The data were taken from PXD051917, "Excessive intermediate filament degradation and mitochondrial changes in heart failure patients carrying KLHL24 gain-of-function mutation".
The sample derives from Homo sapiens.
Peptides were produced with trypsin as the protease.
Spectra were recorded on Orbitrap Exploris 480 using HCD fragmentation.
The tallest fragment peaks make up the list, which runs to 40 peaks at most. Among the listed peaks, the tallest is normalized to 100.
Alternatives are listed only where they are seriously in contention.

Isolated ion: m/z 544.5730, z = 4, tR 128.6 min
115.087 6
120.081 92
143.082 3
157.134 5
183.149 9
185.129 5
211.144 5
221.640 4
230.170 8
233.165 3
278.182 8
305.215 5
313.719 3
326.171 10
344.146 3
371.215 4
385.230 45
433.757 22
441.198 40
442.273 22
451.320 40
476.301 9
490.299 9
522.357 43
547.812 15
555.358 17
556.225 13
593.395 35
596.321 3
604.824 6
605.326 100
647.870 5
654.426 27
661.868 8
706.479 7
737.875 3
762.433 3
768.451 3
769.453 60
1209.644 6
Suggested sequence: (tmtpro)-HLVDPIDDLFLAAK(tmtpro) - firm, 99%
PTMs: a TMTpro tag on the N-terminus and a TMTpro tag on K14 | Error: +1.5 ppm | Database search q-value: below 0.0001 | Organism: Homo sapiens | Measured neutral mass: 2174.263 Da
Interpreted peaks:
115.087  internal-AA-CO
120.081  Imm-F
143.082  internal-AA
157.134  internal-LA-CO
183.149  internal-PI-CO
185.129  internal-LA
211.144  internal-PI
221.640  b1++
278.182  b2++
305.215  cleaved tag
326.171  internal-DPI
344.146  internal-IDD
385.230  b4++
433.757  b5++
441.198  internal-DPID
442.273  b1
451.320  y1
490.299  b6++
522.357  y2
547.812  b7++
555.358  b2
593.395  y3
596.321  b8-H2O++
605.326  b8++
654.426  b3
661.868  b9++
706.479  y4
769.453  b4
1209.644  b8